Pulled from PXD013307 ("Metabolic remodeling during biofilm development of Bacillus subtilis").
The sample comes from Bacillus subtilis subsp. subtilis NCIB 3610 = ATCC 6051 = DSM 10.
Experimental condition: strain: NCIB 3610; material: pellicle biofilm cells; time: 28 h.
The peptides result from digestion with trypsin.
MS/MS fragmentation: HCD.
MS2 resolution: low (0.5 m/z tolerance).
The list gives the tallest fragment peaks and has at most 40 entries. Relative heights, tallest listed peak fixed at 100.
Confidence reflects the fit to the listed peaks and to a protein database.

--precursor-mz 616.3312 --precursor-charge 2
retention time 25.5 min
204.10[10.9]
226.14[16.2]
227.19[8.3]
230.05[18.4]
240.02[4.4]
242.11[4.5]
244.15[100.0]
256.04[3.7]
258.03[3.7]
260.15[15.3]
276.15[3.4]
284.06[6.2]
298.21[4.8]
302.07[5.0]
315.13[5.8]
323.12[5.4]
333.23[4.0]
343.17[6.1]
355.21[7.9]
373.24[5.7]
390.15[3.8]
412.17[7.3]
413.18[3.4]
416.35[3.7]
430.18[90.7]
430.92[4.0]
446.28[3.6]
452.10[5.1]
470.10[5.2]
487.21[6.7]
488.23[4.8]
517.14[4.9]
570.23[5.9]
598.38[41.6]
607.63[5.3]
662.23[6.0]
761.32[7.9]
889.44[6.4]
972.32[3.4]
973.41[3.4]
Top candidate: DNIKVTDADIK, probability 0.99
Monoisotopic mass: 1230.6456 Da
Error: +1.8 ppm
Explained intensity: 18%
Bonds covered: 6 of 10
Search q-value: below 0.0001
Organism: Bacillus subtilis
Stretches of unproven order: D1-N2, T6-D7, A8-D9, I10-K11
Assignments: {"230.05": "b2", "242.11": "y2-H2O", "260.15": "y2", "315.13": "a3", "343.17": "b3", "446.28": "y4", "570.23": "b5", "662.23": "y6", "761.32": "y7", "889.44": "y8", "972.32": "b9"}